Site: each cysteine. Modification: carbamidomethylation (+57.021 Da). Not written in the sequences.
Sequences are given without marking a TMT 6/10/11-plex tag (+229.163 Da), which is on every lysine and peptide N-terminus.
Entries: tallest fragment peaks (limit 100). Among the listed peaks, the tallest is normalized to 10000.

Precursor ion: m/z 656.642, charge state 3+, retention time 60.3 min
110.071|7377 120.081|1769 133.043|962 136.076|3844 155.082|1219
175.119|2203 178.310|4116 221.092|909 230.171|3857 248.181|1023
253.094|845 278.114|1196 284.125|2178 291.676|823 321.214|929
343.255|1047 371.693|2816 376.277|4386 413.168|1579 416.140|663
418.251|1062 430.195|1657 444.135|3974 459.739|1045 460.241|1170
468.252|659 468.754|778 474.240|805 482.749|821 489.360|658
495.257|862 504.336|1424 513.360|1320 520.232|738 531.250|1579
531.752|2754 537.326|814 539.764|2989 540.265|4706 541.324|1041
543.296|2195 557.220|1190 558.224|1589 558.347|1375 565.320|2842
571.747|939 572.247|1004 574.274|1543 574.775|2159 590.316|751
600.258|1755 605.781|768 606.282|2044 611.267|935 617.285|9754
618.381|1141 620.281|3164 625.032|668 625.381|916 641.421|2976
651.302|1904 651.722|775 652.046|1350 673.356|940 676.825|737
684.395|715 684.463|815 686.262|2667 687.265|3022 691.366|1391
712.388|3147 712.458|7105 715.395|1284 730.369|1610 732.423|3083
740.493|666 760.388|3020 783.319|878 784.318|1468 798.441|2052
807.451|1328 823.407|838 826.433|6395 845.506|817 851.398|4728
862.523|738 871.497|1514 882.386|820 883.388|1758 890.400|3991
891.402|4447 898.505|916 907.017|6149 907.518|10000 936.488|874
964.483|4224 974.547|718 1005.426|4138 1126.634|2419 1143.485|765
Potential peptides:
* TSFFNHDCLPNACR (prob. 0.99)
Molecular formula: C81[13C]4H127N24[15N]O25S2
Calculated monoisotopic mass: 1966.8981 Da
Intensity explained: 32%
Backbone bonds with an ion: 10 of 13
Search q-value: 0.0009
Neutral mass: 1966.904 Da
Order taken from the database: T1-S2, N11-C13
Assigned peaks: 110.071 immonium H; 120.081 immonium F; 133.043 immonium C(cam); 175.119 y1+; 230.171 cleaved tag; 418.251 b2+; 520.232 y4+; 531.250 b7-NH3++; 537.326 a3+; 539.764 b7++; 565.320 b3+; 571.747 y9++; 572.247 y9++ isotope; 600.258 y5-NH3+; 611.267 b8-NH3++; 617.285 y5+; 684.395 a4+; 712.388 b4+; 730.369 y6+; 798.441 a5+; 826.433 b5+; 890.400 y7+; 891.402 y7+ isotope; 1005.426 y8+

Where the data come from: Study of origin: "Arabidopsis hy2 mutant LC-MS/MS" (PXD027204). The sample material stems from Arabidopsis thaliana. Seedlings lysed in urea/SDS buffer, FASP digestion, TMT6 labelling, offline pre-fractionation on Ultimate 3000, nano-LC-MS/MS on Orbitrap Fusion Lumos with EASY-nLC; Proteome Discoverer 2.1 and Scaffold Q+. Recorded for this sample: strain: Col-4; material: seedlings; genotype: wild type; medium: half-strength Murashige and Skoog, 1% sucrose, agar; fraction: 5. Digestion enzyme: trypsin. Fragmentation: HCD; instrument: Orbitrap Fusion Lumos.